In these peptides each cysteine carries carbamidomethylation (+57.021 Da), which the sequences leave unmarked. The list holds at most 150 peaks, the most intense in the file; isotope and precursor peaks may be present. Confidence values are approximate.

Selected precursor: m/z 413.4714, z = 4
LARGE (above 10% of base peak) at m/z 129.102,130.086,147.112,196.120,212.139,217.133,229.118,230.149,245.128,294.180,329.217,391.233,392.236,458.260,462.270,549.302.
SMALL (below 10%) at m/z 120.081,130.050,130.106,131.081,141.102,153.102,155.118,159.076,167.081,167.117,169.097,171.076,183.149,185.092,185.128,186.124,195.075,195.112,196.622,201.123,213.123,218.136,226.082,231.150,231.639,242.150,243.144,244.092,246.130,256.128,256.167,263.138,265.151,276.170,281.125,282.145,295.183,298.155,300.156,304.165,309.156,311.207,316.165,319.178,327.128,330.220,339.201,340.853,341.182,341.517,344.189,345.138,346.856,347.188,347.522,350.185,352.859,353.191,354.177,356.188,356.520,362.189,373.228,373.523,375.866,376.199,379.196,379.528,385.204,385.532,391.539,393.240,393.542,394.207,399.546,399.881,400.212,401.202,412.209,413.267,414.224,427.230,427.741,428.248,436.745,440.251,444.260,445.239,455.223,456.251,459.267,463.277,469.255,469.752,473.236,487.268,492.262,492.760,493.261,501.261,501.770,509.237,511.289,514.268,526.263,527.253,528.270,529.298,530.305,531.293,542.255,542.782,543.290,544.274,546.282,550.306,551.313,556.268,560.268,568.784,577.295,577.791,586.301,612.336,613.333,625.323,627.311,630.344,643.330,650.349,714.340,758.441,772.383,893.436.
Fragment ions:
147.112,y1+
294.180,y2+
391.233,y3+
196.120,y3++
462.270,y4+
231.639,y4++
549.302,y5+
650.349,y6+
893.436,y8+
341.182,y9+++
356.188,y13++++
230.149,b2+
329.217,b3+
458.260,b4+
529.298,b5+
265.151,b5++
630.344,b6+
758.441,b7+
436.745,b8++
501.261,b9++
129.102,y1-H2O+
130.086,y1-NH3+
276.170,y2-H2O+
444.260,y4-H2O+
531.293,y5-H2O+
212.139,b2-H2O+
213.123,b2-NH3+
311.207,b3-H2O+
440.251,b4-H2O+
511.289,b5-H2O+
612.336,b6-H2O+
427.741,b8-H2O++
492.262,b9-H2O++
542.782,b10-H2O++
586.301,b11-H2O++
131.081,internal-SA-CO
141.102,internal-AP-CO
159.076,internal-SA
169.097,internal-AP
201.123,internal-VE-CO
217.133,internal-PF-CO
226.082,internal-NE-H2O
229.118,internal-VE
243.144,internal-KN
244.092,internal-NE
245.128,internal-PF
256.128,internal-SAP
282.145,internal-VEA-H2O
300.156,internal-VEA
316.165,internal-APF
327.128,internal-NET-H2O
345.138,internal-NET
401.202,internal-VEAT
428.248,internal-KVEA
473.236,internal-TKNE
120.081,immonium F
130.106,y1-H2O+ M+1
196.622,y3++ M+1
218.136,internal-PF-CO M+1
231.150,b2+ M+1
246.130,internal-PF M+1
295.183,y2+ M+1
330.220,b3+ M+1
341.517,y9+++ M+1
392.236,y3+ M+1
393.240,y3+ M+2
459.267,b4+ M+1
463.277,y4+ M+1
492.760,b9-H2O++ M+1
493.261,b9-H2O++ M+2
530.305,b5+ M+1
550.306,y5+ M+1
551.313,y5+ M+2
Putative peptide: TKVEATKNETSAPFK - confident
Calculated mass: 1649.8625 Da
Precursor error: -3.6 ppm
Explained intensity: 77%
From protein: Bifunctional glutamate/proline--tRNA ligase (EPRS1, P07814)
Position in protein: 719-733
Measured neutral mass: 1649.856 Da
Order taken from the database: T1-K2

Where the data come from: The sample is from Homo sapiens. Peptides were produced with trypsin as the protease. Fragmentation was done with HCD.